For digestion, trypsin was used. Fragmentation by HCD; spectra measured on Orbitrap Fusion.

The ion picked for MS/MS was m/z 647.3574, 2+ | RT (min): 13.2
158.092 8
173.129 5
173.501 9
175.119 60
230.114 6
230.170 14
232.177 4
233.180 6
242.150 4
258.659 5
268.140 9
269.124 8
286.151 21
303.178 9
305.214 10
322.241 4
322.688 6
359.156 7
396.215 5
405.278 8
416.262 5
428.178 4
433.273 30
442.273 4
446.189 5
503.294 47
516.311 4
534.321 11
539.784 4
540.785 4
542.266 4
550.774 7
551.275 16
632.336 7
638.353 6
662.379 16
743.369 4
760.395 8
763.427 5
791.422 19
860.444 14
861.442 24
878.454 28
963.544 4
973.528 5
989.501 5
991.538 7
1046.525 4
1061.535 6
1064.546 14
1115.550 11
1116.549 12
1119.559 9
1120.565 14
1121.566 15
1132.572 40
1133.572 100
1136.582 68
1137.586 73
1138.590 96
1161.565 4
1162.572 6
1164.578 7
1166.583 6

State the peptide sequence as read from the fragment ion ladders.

Precursor (2+) at m/z 647.3574: neutral mass 1292.700 Da.

y ladder (C-terminus first), start = water + proton (19.018):
y1 175.119: +156.101 = R
y2 303.178: +128.059 = Q
y3 416.262: +113.084 = L/I
y4 503.294: +87.032 = S
y5 632.336: +129.042 = E
y6 760.395: +128.059 = Q
y7 861.442: +101.047 = T
The gap from the last y ion to the whole peptide (MH+) is 432.27, which corresponds to Q with the terminal +304.21

b ions, from the N-terminus, starting at a proton (1.007):
b1 433.273: +432.266 = Q with the terminal +304.21
b2 534.321: +101.048 = T
b3 662.379: +128.058 = Q
b4 791.422: +129.043 = E
b5 878.454: +87.032 = S
b6 991.538: +113.084 = L/I
MH+ - H2O - last b ion: 284.16 = possibly Q + R (order not shown)

Result: [TMTpro]-QTQESIQR, 1292.701 Da (calculated). Telling L from I takes more than these masses.

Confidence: 99%
Peak annotations:
m/z 175.119: y1
m/z 303.178: y2
m/z 416.262: y3
m/z 503.294: y4
m/z 632.336: y5
m/z 760.395: y6
m/z 861.442: y7
m/z 433.273: b1
m/z 534.321: b2
m/z 662.379: b3
m/z 791.422: b4
m/z 878.454: b5
m/z 991.538: b6
m/z 158.092: y1-NH3
m/z 286.151: y2-NH3
m/z 743.369: y6-NH3
m/z 516.311: b2-H2O
m/z 860.444: b5-H2O
m/z 973.528: b6-H2O
m/z 405.278: a1
m/z 763.427: a4
m/z 963.544: a6
m/z 638.353: precursor-H2O++
m/z 359.156: internal-TQE
m/z 446.189: internal-TQES
m/z 305.214: intact tag